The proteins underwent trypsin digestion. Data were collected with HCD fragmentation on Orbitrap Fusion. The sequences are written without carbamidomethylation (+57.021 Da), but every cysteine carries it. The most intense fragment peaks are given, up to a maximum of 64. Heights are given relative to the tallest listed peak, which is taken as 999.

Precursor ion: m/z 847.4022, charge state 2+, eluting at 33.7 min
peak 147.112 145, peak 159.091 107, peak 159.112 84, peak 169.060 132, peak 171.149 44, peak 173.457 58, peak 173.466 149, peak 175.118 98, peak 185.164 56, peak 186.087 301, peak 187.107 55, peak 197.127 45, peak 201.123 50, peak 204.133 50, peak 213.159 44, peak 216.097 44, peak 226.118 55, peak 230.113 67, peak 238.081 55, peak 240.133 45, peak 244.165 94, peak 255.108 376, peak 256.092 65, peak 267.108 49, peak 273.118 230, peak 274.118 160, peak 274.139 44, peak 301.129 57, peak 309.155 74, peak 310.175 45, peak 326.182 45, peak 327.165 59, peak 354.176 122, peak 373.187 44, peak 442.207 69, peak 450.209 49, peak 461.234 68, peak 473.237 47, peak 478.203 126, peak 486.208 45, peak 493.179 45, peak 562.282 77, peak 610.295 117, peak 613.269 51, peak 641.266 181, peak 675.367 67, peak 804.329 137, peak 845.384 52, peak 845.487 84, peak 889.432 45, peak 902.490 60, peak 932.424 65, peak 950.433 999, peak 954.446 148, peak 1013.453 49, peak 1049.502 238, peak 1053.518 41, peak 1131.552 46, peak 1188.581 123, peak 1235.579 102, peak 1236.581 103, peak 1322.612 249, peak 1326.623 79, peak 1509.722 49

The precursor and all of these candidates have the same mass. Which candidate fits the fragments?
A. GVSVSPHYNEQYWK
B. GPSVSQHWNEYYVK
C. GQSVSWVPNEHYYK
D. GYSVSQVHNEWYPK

GQSVSWVPNEHYYK (C).

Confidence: 99%
Assignments:
147.112 y1
310.175 y2
473.237 y3
610.295 y4
950.433 y7
1049.502 y8
1235.579 y9
1322.612 y10
186.087 b2
273.118 b3
932.424 y7-H2O
169.060 b2-NH3
255.108 b3-H2O
256.092 b3-NH3
354.176 b4-H2O
159.112 int(SV-CO)
187.107 int(SV)
197.127 int(VP)
216.097 int(QS)
267.108 int(EH)
274.118 int(SW)
274.139 int(SVS)
301.129 int(HY)
373.187 int(VSW)
478.203 int(PNEH)
641.266 int(PNEHY)
804.329 int(PNEHYY)
159.091 immonium W
1236.581 y9 isotope